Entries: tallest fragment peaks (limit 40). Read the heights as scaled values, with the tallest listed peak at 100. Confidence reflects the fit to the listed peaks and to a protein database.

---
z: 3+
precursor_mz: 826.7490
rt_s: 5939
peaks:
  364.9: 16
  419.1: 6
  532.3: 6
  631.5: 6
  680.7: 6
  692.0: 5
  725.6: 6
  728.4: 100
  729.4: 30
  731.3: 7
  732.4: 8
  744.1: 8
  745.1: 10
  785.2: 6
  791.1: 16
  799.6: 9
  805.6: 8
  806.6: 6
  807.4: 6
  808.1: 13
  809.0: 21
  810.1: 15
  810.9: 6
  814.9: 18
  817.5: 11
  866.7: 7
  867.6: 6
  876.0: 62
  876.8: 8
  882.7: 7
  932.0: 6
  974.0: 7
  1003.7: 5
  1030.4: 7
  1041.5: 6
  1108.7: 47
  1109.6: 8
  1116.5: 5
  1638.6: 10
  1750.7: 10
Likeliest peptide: SILSQSFDYNYGDFIPVLRPF
Certainty: high
Other possibilities: none
Modified residues: none | Theoretical neutral mass: 2477.2267 Da | Error: -0.6 ppm | Share of listed intensity explained: 55% | Cleavages seen: 7 of 20 | Peptide ends: one end was not made by the enzyme | Residues whose order the peaks leave open: S1-S6, F7-Y9, N10-I15, P20-F21
Labelled peaks:
| m/z | ion |
|---|---|
| 364.9 | y6^2 |
| 419.1 | y3 |
| 532.3 | y4 |
| 631.5 | y5 |
| 728.4 | y6 |
| 729.4 | y6 iso1 |
| 876.0 | b15^2 |
| 932.0 | y15^2 |
| 974.0 | b17^2 |
| 1041.5 | b9 |
| 1108.7 | b19^2 |
| 1750.7 | b15 |

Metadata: Protein digestion was performed with trypsin. Ion dissociation was performed by CID. Expect fragment mass errors of up to 0.5 m/z.